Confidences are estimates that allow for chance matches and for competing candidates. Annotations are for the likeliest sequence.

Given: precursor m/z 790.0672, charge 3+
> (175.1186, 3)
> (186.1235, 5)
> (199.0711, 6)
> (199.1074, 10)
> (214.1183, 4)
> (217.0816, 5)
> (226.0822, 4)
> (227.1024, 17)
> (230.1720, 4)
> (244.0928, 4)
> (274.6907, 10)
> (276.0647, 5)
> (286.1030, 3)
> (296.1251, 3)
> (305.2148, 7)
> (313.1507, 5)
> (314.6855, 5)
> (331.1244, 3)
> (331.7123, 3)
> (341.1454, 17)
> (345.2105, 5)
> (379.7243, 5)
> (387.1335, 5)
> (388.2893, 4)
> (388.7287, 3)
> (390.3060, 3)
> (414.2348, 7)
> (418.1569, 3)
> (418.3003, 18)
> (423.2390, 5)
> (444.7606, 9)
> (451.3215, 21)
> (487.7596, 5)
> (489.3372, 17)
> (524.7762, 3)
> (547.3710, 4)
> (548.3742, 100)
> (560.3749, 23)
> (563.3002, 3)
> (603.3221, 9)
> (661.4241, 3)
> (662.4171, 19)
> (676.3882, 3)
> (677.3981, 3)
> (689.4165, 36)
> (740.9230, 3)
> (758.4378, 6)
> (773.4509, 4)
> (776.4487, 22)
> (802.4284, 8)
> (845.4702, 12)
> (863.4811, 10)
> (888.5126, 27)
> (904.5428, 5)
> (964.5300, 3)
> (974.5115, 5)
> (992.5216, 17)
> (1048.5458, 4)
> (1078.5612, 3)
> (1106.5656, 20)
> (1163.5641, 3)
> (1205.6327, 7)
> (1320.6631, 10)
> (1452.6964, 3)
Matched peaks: 451.3215 y1+; 548.3742 y2+; 274.6907 y2++; 662.4171 y3+; 331.7123 y3++; 888.5126 y5+; 444.7606 y5++; 1048.5458 y6+; 524.7762 y6++; 1163.5641 y7+; 418.3003 b1+; 489.3372 b2+; 560.3749 b3+; 689.4165 b4+; 776.4487 b5+; 863.4811 b6+; 992.5216 b7+; 1106.5656 b8+; 1205.6327 b9+; 1320.6631 b10+; 773.4509 y4-H2O+; 758.4378 b5-H2O+; 845.4702 b6-H2O+; 974.5115 b7-H2O+; 390.3060 a1+; 661.4241 a4+; 964.5300 a7+; 186.1235 internal NV-CO; 199.0711 internal ES-H2O; 199.1074 internal PE-CO; 214.1183 internal NV; 217.0816 internal ES; 226.0822 internal EN-H2O; 227.1024 internal PE; 244.0928 internal EN; 276.0647 internal DC[+57.0215]; 331.1244 internal SEN; 341.1454 internal PEN; 387.1335 internal C[+57.0215]PE; 418.1569 internal SSEN; 305.2148 cleaved tag
Match: [+304.2071]-IAAESSENVDC[+57.0215]PENPK[+304.2071]
Confidence: very high, 99%
PTMs: a TMTpro tag on the N-terminus, carbamidomethylation on C11 and a TMTpro tag on K16 | Molecular formula: C87[13C]14H164N22[15N]4O36S | Calculated monoisotopic mass: 2367.1873 Da | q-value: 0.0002 | Order not fixed by the main ion series: P12-E13

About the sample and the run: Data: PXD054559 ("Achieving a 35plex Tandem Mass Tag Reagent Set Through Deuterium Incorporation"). Material from Homo sapiens was analysed. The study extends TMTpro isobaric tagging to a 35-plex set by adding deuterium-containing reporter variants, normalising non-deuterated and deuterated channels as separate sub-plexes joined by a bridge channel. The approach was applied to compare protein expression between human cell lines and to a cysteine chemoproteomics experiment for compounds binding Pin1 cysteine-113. Recorded for this sample: material: cells. Cleaved with trypsin. The spectra were recorded with HCD fragmentation.